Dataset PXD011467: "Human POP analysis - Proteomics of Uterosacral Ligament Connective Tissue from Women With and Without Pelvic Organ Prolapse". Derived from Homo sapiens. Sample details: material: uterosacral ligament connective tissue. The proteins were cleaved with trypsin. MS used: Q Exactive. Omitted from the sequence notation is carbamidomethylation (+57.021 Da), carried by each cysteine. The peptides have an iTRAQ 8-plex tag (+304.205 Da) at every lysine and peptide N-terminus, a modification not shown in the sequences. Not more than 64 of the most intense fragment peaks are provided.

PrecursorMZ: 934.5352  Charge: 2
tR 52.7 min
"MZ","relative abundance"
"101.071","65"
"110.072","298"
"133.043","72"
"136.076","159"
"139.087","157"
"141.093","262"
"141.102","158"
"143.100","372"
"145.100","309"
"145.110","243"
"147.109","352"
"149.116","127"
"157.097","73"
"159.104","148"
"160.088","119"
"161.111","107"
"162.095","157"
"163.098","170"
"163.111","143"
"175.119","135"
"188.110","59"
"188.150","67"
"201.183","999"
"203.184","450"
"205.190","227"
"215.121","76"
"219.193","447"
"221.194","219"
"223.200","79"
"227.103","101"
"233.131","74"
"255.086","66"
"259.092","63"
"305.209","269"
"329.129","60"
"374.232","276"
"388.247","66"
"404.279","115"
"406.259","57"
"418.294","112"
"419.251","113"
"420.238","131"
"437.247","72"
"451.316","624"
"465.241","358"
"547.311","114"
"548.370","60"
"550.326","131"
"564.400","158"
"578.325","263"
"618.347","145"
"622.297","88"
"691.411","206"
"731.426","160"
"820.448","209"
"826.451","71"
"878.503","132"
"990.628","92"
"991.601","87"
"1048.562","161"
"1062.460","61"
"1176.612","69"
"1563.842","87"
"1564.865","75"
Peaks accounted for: 451.316 is y1; 564.400 is y2; 465.241 is b1; 578.325 is b2; 691.411 is b3; 820.448 is b4; 1048.562 is b6; 1176.612 is b7; 437.247 is a1; 550.326 is a2; 101.071 is immonium Q; 133.043 is immonium C(cam); 305.209 is intact tag
Matches:
1) CLLELDQQIK (0.99)
Theoretical neutral mass: 1867.0698 Da; Precursor mass error: -7.5 ppm; Intensity explained: 24%